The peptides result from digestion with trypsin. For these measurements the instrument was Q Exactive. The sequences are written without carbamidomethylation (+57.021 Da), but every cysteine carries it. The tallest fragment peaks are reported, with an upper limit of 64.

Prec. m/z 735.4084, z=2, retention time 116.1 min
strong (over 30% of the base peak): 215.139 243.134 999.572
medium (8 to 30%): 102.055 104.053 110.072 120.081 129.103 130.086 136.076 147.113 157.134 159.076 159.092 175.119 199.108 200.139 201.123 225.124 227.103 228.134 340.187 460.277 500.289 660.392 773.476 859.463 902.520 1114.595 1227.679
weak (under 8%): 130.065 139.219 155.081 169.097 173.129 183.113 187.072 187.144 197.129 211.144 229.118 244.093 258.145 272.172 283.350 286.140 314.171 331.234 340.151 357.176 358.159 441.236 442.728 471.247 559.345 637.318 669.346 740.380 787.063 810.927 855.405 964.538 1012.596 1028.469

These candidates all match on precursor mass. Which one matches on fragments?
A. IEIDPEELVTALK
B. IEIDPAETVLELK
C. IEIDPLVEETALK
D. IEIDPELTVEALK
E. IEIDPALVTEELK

D, which is IEIDPELTVEALK. The counts of b and y ions that match are 10 for A, 8 for B, 9 for C, 13 for D and 8 for E.

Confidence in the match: 99%
Fragment matches: imm. E 102.055, y1-H2O 129.103, y1-NH3 130.086, y1 147.113, int. TV-CO 173.129, int. TV-H2O 183.113, int. PE-CO 199.108, int. TV 201.123, a2 215.139, b2-H2O 225.124, int. PE 227.103, int. ID 229.118, b2 243.134, int. EAL 314.171, y3 331.234, int. EID-H2O 340.151, int. PEL 340.187, int. EID 358.159, int. PELT 441.236, y4 460.277, b4 471.247, y9^2 500.289, y5 559.345, y6 660.392, int. PELTVE 669.346, y7 773.476, y8 902.520, y9 999.572, y10 1114.595, y11 1227.679